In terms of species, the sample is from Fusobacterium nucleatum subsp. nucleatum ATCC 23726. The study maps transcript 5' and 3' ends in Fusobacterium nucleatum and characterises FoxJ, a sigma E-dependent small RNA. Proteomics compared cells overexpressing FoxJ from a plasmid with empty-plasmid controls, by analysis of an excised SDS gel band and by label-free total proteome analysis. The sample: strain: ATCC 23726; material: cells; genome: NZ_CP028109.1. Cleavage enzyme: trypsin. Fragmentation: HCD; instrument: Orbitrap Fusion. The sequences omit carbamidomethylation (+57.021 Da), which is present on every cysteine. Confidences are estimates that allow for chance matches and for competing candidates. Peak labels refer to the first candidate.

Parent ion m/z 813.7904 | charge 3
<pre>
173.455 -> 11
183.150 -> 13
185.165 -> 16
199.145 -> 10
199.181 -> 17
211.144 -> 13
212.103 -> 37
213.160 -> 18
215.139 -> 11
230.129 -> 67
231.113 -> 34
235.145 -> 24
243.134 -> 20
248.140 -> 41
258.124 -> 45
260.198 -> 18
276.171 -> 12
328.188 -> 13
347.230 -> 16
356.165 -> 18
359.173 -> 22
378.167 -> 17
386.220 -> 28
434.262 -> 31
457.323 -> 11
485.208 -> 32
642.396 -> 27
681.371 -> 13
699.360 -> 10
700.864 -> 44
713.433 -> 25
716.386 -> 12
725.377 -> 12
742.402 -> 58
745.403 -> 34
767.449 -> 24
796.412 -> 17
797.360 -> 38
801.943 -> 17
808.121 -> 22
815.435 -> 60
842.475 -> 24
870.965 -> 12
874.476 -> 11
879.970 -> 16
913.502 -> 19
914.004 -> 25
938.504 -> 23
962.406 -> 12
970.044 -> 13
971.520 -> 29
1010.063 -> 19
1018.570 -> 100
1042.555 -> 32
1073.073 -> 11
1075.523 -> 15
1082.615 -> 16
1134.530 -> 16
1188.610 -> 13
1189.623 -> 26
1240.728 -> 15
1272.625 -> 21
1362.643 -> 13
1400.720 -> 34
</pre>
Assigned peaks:
| m/z | ion |
|---|---|
| 260.198 | y2 |
| 347.230 | y3 |
| 434.262 | y4 |
| 1240.728 | y11 |
| 767.449 | y13^2 |
| 913.502 | y15^2 |
| 970.044 | y16^2 |
| 1018.570 | y17^2 |
| 1082.615 | y18^2 |
| 1010.063 | y17-17^2 |
| 258.124 | b2-18 |
| 386.220 | b3-18 |
| 874.476 | b14-17^2 |
| 938.504 | b15-17^2 |
| 248.140 | a2 |
| 808.121 | precursor-17^3 |
| 796.412 | int PLYEHR |
| 914.004 | y15^2 13C |
Possible identities:
1. QFKPLYEHRPQLINQISSIK: 90%
Modified residues: none; Formula: C112H179N31O30; Theoretical neutral mass: 2438.3434 Da; Error: +2.4 ppm; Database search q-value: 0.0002; Taxon: Fusobacterium nucleatum; Residues the ladder does not order: Q1-F2, Y6-E7, H8-R9, P10-I16, I19-K20